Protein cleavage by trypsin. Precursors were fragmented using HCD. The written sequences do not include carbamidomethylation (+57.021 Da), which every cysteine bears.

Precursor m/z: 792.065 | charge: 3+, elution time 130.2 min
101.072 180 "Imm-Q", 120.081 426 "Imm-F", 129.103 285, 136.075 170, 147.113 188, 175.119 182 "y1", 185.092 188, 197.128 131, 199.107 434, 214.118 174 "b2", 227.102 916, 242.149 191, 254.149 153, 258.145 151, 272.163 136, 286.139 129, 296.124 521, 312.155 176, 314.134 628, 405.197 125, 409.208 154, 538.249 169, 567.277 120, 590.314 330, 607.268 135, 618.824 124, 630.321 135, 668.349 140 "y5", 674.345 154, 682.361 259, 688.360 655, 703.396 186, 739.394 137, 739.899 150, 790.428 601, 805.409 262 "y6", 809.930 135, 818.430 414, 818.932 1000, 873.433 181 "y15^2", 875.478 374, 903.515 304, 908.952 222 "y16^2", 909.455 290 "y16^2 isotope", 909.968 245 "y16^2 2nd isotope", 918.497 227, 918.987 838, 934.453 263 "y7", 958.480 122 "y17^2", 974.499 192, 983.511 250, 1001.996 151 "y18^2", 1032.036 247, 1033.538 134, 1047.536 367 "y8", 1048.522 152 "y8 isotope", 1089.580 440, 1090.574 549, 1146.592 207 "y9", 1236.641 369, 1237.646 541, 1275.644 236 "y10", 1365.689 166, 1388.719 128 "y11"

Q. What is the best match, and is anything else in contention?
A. VNGTSVANDGALEVLEHFQAFR
Confidence: 0.99

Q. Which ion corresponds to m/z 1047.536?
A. m/z 1047.536 is identified as y8, representing the last 8 residues (LEHFQAFR), charge 1+.

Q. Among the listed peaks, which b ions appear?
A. b2.

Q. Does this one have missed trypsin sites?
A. No missed cleavages.

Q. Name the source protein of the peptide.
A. Phosphatidylinositol 3,4,5-trisphosphate-dependent Rac exchanger 1 protein (Prex1, Q69ZK0, Mus musculus), residues 749 to 770.